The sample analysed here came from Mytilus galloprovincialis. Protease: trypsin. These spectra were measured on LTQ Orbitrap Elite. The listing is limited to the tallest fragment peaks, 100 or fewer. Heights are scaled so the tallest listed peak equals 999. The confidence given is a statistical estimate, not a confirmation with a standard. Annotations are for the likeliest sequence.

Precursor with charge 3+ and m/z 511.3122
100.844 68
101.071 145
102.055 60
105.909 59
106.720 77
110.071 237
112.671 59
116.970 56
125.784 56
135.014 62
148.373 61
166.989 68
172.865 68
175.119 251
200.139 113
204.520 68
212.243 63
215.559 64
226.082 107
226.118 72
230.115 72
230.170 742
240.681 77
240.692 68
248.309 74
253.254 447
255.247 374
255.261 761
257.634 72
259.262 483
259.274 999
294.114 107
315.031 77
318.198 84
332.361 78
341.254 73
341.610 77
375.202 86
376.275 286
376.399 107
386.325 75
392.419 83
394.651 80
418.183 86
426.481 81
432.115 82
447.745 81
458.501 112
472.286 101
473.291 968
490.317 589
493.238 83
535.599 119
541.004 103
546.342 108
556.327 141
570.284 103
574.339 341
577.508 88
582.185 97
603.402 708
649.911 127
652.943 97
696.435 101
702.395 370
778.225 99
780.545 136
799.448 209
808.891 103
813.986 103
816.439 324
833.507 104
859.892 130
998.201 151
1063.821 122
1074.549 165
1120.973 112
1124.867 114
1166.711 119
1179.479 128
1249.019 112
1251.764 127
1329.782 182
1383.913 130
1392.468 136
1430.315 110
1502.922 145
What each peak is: y1 376.275, y2 490.317, y3 603.402, b2 473.291, b3 574.339, b4 702.395, b5 816.439, b3-H2O 556.327, a3 546.342, Q immonium 101.071, intact tag 230.170
First choice: K[+229.1629]DTQNILNK[+229.1629] 0.95
Molecular formula: C61[13C]8H120N16[15N]2O20; Mass error: +0.8 ppm; Intensity explained: 32%; Backbone bonds with an ion: 7 of 8; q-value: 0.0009; Protein match: Fibrinogen C-terminal domain-containing protein (MGAL_10B067633, A0A8B6H4H9); Taxon: Mytilus galloprovincialis; Precursor neutral mass: 1530.915 Da